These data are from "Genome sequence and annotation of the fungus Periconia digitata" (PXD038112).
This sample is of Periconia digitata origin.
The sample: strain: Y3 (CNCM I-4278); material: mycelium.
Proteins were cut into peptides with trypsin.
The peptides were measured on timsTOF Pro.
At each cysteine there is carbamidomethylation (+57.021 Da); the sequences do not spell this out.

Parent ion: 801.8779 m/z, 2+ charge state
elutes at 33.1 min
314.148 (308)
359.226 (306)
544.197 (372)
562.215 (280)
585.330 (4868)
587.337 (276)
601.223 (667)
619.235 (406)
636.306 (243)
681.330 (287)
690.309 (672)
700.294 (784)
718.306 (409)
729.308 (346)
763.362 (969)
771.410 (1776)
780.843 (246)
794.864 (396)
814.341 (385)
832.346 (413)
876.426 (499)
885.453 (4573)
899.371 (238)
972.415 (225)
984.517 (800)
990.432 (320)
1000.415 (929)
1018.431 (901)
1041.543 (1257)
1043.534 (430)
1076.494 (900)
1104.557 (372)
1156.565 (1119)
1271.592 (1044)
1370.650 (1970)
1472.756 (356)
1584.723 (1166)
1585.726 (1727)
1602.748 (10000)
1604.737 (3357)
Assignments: 585.330 is y5 | 771.410 is y6 | 885.453 is y7 | 984.517 is y8 | 1041.543 is y9 | 1156.565 is y10 | 1271.592 is y11 | 636.306 is y11++ | 1370.650 is y12 | 562.215 is b5 | 619.235 is b6 | 718.306 is b7 | 832.346 is b8 | 1018.431 is b9 | 314.148 is b3-H2O | 544.197 is b5-H2O | 601.223 is b6-H2O | 700.294 is b7-H2O | 814.341 is b8-H2O | 1000.415 is b9-H2O | 690.309 is a7 | 990.432 is a9 | 1602.748 is precursor
Candidate: MTVDDGVNWPELAR (firm)
PTMs: none | Formula: C69H107N19O23S | Mass error: -6.0 ppm | Matched intensity: 74% | Bond coverage: 8 of 13 | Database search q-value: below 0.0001 | Organism: Periconia digitata | Observed mass: 1601.741 Da